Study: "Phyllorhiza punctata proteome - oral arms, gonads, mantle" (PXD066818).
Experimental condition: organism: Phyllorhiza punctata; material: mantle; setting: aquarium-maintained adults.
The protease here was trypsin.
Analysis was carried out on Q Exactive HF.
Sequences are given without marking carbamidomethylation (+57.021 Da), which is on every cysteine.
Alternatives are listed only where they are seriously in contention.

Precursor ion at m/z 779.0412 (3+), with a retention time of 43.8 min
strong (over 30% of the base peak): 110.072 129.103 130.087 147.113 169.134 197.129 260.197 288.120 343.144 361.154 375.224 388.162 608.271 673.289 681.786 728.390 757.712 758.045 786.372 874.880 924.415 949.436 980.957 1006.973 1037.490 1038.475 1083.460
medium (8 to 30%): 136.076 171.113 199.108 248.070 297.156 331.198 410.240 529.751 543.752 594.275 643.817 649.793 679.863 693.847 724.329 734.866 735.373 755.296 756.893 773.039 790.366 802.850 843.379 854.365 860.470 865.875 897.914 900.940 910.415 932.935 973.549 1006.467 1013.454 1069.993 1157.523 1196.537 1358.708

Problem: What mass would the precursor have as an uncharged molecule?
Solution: 2334.102 Da, found by subtracting 1.00728 from the m/z and multiplying the difference by 3.

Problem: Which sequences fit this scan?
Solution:
* TREGNDLYHEM[Oxidation]IESGVIDLK	0.90

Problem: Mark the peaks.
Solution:
147.11	y1
260.20	y2
375.22	y3
860.47	y8
973.55	y9
693.85	y12^2+
673.29	b6
786.37	b7
949.44	b8
543.75	b9^2+
608.27	b10^2+
681.79	b11^2+
802.85	b13^2+
874.88	b15^2+
924.42	b16^2+
980.96	b17^2+
1038.48	b18^2+
129.10	y1-H2O
130.09	y1-NH3
865.88	b15-H2O^2+
757.71	precursor-CH4SO^3+
773.04	precursor-H2O^3+
110.07	imm H
136.08	imm Y
758.05	precursor-CH4SO^3+ isotope

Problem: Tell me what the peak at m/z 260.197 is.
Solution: m/z 260.197, ion y2, the last 2 residues (LK), charge 1+.